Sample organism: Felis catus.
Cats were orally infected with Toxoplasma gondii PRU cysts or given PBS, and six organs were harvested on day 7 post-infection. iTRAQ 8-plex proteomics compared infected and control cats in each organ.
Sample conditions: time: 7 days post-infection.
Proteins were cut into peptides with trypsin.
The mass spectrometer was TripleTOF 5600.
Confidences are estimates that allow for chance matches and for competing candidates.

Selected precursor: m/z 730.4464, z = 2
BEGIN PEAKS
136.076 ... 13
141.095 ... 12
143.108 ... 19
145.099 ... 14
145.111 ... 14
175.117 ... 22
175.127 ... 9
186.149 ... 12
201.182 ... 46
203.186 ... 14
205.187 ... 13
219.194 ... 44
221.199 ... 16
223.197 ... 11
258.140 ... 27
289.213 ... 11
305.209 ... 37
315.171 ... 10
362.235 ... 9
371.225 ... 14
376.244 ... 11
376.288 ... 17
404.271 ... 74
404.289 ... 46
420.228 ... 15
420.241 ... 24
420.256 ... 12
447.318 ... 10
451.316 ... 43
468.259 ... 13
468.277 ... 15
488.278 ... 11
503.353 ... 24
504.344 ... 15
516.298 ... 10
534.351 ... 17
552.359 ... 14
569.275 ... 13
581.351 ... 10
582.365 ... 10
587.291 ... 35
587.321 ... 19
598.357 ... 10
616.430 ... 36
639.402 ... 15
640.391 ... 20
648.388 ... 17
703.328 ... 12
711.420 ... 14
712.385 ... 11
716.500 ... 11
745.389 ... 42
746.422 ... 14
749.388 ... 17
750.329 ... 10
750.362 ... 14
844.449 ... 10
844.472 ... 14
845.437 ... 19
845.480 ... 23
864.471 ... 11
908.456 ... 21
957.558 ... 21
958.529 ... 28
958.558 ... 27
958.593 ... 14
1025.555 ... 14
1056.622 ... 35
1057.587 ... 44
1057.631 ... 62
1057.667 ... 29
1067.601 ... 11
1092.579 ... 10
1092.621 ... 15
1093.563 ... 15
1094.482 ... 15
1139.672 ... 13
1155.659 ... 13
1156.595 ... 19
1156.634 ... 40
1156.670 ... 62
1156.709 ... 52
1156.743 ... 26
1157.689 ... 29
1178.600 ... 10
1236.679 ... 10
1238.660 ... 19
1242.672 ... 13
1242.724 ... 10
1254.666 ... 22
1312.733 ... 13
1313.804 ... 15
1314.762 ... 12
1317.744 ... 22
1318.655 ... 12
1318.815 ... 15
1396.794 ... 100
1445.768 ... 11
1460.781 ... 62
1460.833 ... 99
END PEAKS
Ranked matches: {"(itraq8)-VVLVTGAGGGLGR": "probable"}
Modified residues: an iTRAQ 8-plex tag on the N-terminus
Chemical formula: C57[13C]7H114N19[15N]O18
Matched intensity: 13%
Bond coverage: 7 of 12
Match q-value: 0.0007
Protein: Ketoreductase domain-containing protein (HSD17B4, A0ABI7YHU8)
Location: 11-23
Organism: Felis catus
Stretches of unproven order: T5-G6, G8-G12
Matched peaks:
mz,ion
175.117,y1 +R
516.298,y6
587.321,y7 +A
745.389,y9 +TG
844.472,y10 +V
957.558,y11 +L
1056.622,y12 +V
404.289,b1 +(itraq8)-V
503.353,b2 +V
616.430,b3 +L
376.288,a1